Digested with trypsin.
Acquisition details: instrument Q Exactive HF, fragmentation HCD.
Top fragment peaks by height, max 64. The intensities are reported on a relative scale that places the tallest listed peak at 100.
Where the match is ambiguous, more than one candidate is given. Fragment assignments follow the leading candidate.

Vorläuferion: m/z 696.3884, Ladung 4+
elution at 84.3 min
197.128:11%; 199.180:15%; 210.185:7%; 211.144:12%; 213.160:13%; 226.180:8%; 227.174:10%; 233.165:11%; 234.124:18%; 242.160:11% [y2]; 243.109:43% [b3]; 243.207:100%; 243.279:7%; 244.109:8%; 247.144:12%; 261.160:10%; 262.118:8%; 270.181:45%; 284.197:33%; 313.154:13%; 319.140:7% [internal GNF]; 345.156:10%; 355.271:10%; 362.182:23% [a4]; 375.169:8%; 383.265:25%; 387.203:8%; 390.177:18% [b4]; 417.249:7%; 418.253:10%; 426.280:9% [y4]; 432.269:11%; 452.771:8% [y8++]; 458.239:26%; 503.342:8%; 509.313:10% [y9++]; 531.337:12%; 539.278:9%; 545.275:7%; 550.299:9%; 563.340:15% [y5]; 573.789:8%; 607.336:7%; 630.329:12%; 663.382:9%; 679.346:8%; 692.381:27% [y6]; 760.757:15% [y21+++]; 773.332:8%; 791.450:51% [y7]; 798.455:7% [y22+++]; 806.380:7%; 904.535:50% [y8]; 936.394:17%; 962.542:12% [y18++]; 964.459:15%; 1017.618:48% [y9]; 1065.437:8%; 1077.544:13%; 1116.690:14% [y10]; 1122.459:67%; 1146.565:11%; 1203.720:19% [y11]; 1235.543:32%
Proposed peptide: AGNFIGWLHIDGANLSVLLVEHALSK(+8.01)
Confidence: 0.90
Chemical formula: C122[13C]6H200N32[15N]2O35 | Calculated monoisotopic mass: 2781.5057 Da | Mass error: +6.7 ppm | Intensity explained: 35% | Backbone bonds with an ion: 13 of 25 | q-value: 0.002 | Precursor neutral mass: 2781.524 Da | Residues whose order the peaks leave open: A1-N3, G6-L8, H9-L15, A23-L24, S25-K26